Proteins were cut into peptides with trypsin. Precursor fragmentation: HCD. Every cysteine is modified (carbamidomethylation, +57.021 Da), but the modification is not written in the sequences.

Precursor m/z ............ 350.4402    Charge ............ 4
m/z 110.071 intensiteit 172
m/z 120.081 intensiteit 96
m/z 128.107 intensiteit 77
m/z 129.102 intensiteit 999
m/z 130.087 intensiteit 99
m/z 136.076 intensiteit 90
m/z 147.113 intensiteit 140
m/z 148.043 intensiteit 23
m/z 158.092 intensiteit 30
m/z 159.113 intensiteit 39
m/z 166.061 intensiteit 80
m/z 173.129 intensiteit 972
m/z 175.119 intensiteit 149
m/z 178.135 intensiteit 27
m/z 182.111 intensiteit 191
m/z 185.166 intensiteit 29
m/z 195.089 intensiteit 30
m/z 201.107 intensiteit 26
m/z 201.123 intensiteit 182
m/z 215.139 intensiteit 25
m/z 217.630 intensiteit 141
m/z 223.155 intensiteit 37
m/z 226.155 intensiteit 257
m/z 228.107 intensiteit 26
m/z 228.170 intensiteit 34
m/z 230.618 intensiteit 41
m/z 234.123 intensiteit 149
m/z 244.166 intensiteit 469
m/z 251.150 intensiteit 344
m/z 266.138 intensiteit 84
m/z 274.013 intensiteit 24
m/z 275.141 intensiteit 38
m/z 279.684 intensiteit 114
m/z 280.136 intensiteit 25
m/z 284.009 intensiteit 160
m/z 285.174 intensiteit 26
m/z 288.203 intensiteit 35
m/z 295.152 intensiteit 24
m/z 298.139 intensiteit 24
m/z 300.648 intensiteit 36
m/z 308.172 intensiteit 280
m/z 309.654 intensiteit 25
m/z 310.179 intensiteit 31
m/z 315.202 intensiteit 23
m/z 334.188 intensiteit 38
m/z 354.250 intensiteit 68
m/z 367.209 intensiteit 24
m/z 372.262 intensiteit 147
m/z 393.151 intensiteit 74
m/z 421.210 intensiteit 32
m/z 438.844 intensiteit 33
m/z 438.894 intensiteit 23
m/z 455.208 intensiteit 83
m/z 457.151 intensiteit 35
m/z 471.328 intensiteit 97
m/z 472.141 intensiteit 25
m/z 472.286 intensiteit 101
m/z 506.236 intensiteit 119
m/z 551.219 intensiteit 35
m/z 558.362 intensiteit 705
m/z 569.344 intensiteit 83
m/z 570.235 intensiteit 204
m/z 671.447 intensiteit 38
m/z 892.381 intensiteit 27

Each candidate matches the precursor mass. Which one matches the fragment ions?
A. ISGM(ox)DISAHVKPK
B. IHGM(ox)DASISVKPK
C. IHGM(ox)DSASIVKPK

Answer: B
Ion matches (b and y): 5 for A, 12 for B and 10 for C.

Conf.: 99%
Ions assigned:
* 129.102 = y1-H2O
* 558.362 = y5
* 244.166 = y2
* 251.150 = b2
* 308.172 = b3
* 226.155 = y2-H2O
* 570.235 = b5
* 110.071 = immonium H
* 372.262 = y3
* 147.113 = y1
* 506.236 = b5-CH4SO
* 279.684 = y5²⁺
* 130.087 = y1-NH3
* 471.328 = y4
* 455.208 = b4
* 354.250 = y3-H2O
* 671.447 = y6
* 223.155 = a2
* 457.151 = int. HGM(ox)D
* 228.107 = b4²⁺
* 315.202 = int. SVK